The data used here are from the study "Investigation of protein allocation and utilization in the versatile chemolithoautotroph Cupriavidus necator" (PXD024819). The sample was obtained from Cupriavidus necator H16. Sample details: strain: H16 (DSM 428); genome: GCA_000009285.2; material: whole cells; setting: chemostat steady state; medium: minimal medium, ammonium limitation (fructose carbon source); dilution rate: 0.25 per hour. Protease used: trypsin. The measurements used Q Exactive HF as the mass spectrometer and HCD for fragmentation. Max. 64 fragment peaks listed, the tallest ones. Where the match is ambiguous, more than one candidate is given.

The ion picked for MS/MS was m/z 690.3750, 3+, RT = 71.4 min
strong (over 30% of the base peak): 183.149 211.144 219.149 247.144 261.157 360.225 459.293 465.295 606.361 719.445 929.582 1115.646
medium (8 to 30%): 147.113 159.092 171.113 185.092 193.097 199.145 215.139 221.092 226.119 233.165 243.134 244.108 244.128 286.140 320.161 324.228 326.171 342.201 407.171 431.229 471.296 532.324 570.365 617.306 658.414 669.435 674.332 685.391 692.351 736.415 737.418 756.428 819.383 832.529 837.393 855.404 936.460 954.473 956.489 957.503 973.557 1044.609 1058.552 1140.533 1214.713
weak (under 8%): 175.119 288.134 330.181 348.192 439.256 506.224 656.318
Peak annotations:
mz,ion
147.113,y1
159.092,imm W
171.113,internal-VA
183.149,internal-PL-CO
193.097,internal-GY-CO
199.145,internal-VV
211.144,internal-PL
219.149,a2
221.092,internal-GY
244.108,internal-WG
244.128,y2-NH3
247.144,b2
261.157,y2
286.140,internal-VAD
288.134,internal-TW
320.161,internal-GYV
324.228,internal-PLI
326.171,internal-DPL
330.181,b3-H2O
348.192,b3
360.225,y3
407.171,internal-WGY
431.229,b4-H2O
439.256,internal-DPLI
459.293,y4
465.295,y8++
471.296,internal-PLIF
570.365,internal-PLIFV
606.361,y5
617.306,b5-H2O
669.435,internal-PLIFVV
674.332,b6-H2O
719.445,y6
832.529,y7
837.393,b7-H2O
855.404,b7
929.582,y8
936.460,b8-H2O
954.473,b8
1044.609,y9
1115.646,y10
1140.533,b10
1214.713,y11
Candidate: FVTTWGYVADPLIFVVNK
Match confidence: 0.99
PTMs: none
Formula: C102H149N21O25
Calculated monoisotopic mass: 2068.1033 Da
Share of listed intensity explained: 84%
Bonds covered: 13 of 17
Source protein: DctP family TRAP transporter solute-binding subunit (H16_A1328, Q0KC03)
Protein's organism: Cupriavidus necator
Measured neutral mass: 2068.103 Da
Stretches of unproven order: F1-V2, T4-Y7